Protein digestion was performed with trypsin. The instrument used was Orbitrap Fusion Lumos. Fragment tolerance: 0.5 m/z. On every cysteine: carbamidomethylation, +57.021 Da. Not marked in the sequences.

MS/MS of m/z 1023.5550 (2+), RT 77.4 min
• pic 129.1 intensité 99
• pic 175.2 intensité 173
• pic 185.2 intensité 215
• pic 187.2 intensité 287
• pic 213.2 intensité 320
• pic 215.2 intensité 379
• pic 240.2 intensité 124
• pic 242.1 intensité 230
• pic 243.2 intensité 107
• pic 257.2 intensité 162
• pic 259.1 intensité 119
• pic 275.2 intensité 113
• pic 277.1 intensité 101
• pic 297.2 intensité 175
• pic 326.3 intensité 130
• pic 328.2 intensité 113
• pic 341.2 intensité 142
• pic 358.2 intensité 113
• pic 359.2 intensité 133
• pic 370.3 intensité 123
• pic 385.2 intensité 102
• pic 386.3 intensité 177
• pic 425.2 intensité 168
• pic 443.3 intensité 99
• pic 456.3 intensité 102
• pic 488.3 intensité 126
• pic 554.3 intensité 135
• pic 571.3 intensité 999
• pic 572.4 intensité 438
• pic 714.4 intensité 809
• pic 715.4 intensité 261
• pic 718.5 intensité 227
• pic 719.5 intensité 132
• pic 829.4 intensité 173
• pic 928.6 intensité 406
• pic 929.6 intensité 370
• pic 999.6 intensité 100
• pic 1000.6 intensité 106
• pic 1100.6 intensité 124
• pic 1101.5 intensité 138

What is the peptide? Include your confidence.
TIIQQTFNTAPLFPAQQK - near certain

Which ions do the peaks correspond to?
y2 = 275.2 | y5 = 571.3 | y6 = 718.5 | y8 = 928.6 | y9 = 999.6 | b2 = 215.2 | b3 = 328.2 | y1-H2O = 129.1 | y2-H2O = 257.2 | y3-H2O = 385.2 | y3-NH3 = 386.3 | y5-NH3 = 554.3 | b10-NH3 = 1101.5 | a2 = 187.2 | b4 or y4-H2O = 456.3 | y10 or b10-H2O = 1100.6 | y5 iso1 = 572.4 | y6 iso1 = 719.5

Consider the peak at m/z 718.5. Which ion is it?
Ion y6 is the peak at m/z 718.5: the last 6 residues (FPAQQK), charge 1+.